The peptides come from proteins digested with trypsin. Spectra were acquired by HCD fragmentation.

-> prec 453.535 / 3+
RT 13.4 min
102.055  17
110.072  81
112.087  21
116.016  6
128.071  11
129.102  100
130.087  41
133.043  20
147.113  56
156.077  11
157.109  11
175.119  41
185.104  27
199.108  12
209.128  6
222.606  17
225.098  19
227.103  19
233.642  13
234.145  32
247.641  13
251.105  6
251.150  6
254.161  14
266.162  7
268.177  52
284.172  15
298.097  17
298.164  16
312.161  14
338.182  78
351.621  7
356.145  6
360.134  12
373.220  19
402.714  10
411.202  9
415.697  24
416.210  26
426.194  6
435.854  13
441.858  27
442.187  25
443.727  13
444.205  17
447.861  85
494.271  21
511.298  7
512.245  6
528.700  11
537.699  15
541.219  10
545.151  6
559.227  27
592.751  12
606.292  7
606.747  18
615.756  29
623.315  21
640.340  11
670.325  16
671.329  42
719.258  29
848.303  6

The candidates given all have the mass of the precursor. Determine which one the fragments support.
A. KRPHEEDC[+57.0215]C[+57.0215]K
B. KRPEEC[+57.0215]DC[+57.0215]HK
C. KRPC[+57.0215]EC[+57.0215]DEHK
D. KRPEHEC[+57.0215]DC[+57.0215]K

KRPEEC[+57.0215]DC[+57.0215]HK, option B. Count the b and y ions that match: 4 for A, 13 for B, 6 for C and 6 for D.

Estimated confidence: secure
Peak annotations: imm. E (102.06) | imm. H (110.07) | imm. R-NH3 (112.09) | y1-H2O (129.10) | y1-NH3 (130.09) | imm. C(cam) (133.04) | y1 (147.11) | int(PE-CO) (199.11) | y3++ (222.61) | int(PE) (227.10) | b4-NH3++ (247.64) | int(RP) (254.16) | y2-H2O (266.16) | b2-NH3 (268.18) | y2 (284.17) | int(C[+57.0215]H) (298.10) | b5-NH3++ (312.16) | y5-NH3++ (351.62) | int(PEE) (356.15) | y5++ (360.13) | y3-H2O (426.19) | y3 (444.21) | prec-NH3+++ (447.86) | b4-NH3 (494.27) | b4 (511.30) | int(RPEE) (512.25) | y8-H2O++ (528.70) | y8++ (537.70) | y4-H2O (541.22) | y4 (559.23) | b9++ (606.75) | y9++ (615.76) | b5-NH3 (623.32) | b5 (640.34) | y5 (719.26) | y6 (848.30)